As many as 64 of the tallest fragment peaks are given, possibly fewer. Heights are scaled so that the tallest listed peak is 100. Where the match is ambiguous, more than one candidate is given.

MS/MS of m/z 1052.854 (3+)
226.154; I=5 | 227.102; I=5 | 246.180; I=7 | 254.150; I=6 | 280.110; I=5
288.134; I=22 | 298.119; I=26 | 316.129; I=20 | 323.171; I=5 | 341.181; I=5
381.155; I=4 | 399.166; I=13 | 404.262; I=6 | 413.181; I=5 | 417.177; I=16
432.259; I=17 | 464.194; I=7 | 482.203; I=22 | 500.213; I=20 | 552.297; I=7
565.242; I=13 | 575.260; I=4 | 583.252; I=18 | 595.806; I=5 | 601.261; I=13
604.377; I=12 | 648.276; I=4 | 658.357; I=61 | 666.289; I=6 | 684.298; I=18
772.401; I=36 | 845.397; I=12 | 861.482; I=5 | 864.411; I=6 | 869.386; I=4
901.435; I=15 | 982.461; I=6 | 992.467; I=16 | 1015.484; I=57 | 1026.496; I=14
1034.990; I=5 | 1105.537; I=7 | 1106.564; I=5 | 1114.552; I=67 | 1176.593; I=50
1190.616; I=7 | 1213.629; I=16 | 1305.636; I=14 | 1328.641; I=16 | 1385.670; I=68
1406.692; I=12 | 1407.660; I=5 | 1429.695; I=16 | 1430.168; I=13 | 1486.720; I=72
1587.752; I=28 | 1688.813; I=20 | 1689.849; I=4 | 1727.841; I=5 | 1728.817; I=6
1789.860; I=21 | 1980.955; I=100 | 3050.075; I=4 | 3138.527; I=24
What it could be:
1. K[+57.0215]LSENTDFLAPGVSSFTDSNQQESITKR, 0.20
2. [+57.0215]-KLSENTDFLAPGVSSFTDSNQQESITKR, 0.10
The peaks do not settle the modification site.
Neutral mass: 3155.540 Da
Identified fragments, taking the likeliest candidate:
254.150,internal-PGV
341.181,internal-PGVS
404.262,y3
500.213,internal-NQQE
552.297,y9(2+)
595.806,y10(2+)
604.377,y5
845.397,b7
861.482,y7
864.411,y15(2+)
982.461,y18-17(2+)
992.467,b8
1026.496,y19(2+)
1105.537,b9
1176.593,b10
1190.616,y10
1305.636,y11
1406.692,y12
1429.695,y26(2+)
1727.841,y15
1980.955,y18

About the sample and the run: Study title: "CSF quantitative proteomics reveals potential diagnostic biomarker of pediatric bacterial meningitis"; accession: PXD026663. Taxonomy: Homo sapiens. Conditions of this sample: material: cerebrospinal fluid. Protease: trypsin. Acquisition was done on Q Exactive. Multiply charged fragments may be listed at their singly charged m/z, since the data were charge-deconvoluted.